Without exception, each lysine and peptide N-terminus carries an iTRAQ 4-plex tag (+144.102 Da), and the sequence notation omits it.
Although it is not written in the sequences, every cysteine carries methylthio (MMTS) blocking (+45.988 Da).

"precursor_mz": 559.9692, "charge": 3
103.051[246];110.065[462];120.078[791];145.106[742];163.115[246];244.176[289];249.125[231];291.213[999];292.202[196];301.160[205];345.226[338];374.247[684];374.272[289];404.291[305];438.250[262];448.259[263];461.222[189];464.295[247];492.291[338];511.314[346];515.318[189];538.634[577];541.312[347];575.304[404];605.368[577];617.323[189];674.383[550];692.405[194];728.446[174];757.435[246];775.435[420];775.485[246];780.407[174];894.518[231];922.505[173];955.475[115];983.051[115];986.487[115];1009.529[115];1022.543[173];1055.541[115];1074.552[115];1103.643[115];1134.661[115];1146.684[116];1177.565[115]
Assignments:
* 120.08 = Imm-F
* 244.18 = b1
* 291.21 = y1
* 345.23 = b2
* 374.25 = y2-CH4SO
* 438.25 = y2
* 464.30 = a3
* 492.29 = b3
* 538.63 = precursor-CH4SO+++
* 575.30 = y3
* 605.37 = b4
* 674.38 = b5-H2O
* 692.41 = b5
* 775.44 = b6-H2O
* 922.51 = b7-H2O
* 986.49 = y6
Putative IDs:
  VTFLSTFYHM(+15.99)K (99%)
Theoretical neutral mass: 1676.8840 Da; Precursor mass error: +1.1 ppm; Intensity explained: 51%; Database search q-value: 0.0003; Measured neutral mass: 1676.886 Da; Residues whose order the peaks leave open: T6-Y8

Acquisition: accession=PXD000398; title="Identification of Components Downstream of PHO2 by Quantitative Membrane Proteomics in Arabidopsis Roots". Sample origin: Arabidopsis thaliana. Sample details: material: root; fraction: SCX fraction 48. Enzyme: trypsin. MS/MS acquired on TripleTOF 5600.